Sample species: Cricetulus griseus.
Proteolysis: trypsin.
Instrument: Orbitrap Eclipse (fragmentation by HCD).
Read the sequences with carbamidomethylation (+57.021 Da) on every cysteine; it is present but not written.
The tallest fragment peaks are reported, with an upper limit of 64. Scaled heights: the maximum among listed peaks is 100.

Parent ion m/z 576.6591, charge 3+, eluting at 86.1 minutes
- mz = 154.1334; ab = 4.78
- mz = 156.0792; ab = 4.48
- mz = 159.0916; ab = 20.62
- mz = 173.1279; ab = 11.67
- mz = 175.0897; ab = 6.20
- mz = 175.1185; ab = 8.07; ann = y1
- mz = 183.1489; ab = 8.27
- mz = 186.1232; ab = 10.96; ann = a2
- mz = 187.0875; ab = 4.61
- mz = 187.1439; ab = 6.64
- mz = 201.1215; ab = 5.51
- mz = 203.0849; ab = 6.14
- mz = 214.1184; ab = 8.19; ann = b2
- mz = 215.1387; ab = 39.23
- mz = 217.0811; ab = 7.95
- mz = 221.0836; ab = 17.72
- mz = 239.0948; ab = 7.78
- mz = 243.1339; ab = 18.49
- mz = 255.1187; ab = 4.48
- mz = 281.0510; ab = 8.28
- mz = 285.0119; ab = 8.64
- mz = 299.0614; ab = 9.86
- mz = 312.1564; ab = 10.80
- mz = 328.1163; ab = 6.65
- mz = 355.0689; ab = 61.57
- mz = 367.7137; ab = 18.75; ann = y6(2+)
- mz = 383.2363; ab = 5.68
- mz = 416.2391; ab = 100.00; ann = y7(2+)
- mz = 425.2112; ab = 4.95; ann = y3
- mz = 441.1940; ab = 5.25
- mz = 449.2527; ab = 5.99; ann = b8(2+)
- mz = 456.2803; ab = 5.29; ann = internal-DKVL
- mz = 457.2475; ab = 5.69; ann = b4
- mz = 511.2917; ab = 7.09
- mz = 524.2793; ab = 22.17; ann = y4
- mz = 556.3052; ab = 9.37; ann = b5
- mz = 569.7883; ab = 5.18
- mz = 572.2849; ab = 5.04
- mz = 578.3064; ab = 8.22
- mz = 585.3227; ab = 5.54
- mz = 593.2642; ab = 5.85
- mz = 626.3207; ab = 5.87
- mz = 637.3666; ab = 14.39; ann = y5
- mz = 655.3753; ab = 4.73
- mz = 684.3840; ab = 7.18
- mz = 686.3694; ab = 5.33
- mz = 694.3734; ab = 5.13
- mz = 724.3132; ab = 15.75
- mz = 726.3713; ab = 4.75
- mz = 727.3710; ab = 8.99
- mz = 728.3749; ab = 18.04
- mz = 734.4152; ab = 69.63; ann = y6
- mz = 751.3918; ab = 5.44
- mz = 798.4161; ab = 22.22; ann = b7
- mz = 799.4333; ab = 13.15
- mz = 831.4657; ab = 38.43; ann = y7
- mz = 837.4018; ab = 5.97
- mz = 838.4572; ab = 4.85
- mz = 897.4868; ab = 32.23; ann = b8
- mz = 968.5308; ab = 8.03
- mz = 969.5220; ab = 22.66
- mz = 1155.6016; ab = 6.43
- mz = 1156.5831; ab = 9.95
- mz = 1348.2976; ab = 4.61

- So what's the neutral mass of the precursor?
  Take the m/z, subtract 1.00728, multiply what remains by 3, and you get 1726.955 Da.

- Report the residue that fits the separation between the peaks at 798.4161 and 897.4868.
  Observed 99.0707, residue mass 99.0684, matched to valine (V).

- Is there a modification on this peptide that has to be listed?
  No modification to report.

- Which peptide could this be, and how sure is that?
  NVDKVLEVPPIVYSR - 99%
Further peaks fit a co-eluting peptide: LEDTLWAGLTDQHVK, charge 3, m/z 575.96; its peaks: b2 243.1339, y3 383.2363, y4 511.2917, b5 572.2849, y5 626.3207, y6 727.3710